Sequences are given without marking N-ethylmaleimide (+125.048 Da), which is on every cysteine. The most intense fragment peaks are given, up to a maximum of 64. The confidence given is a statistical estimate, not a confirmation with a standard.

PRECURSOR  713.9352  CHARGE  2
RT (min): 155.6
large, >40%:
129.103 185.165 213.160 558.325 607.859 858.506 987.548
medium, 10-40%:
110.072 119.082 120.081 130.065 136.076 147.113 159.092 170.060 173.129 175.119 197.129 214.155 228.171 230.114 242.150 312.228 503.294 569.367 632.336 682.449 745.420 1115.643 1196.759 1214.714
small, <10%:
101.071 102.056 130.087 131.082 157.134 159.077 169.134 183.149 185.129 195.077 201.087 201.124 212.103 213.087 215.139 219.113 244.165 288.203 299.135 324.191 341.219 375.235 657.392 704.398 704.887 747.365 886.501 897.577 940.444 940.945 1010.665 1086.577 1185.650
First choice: LVVKELLEQSLR, 0.99
Modified residues: none
Elemental formula: C64H115N17O19
Intensity explained: 54%
Bonds covered: 11 of 11
Neutral mass: 1425.856 Da
Order taken from the database: none
Peak labels:
101.071	imm. Q
102.056	imm. E
173.129	internal-SL-CO
175.119	y1
185.165	a2
201.124	internal-SL
213.160	b2
228.171	internal-VK
288.203	y2
312.228	b3
375.235	y3
503.294	y4
558.325	y9++
569.367	b5
607.859	y10++
632.336	y5
657.392	y11++
682.449	b6
745.420	y6
858.506	y7
987.548	y8
1115.643	y9
1214.714	y10

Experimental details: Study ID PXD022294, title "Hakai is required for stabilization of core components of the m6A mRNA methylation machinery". The biological material was derived from Drosophila melanogaster. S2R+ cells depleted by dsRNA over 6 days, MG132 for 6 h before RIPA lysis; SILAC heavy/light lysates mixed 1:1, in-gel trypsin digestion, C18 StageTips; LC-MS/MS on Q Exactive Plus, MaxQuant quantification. Sample details: strain: S2R+; material: cells; genotype: control knockdown (lacZ dsRNA). The peptides come from proteins digested with trypsin. Fragmentation was carried out by HCD, with Q Exactive Plus as the instrument.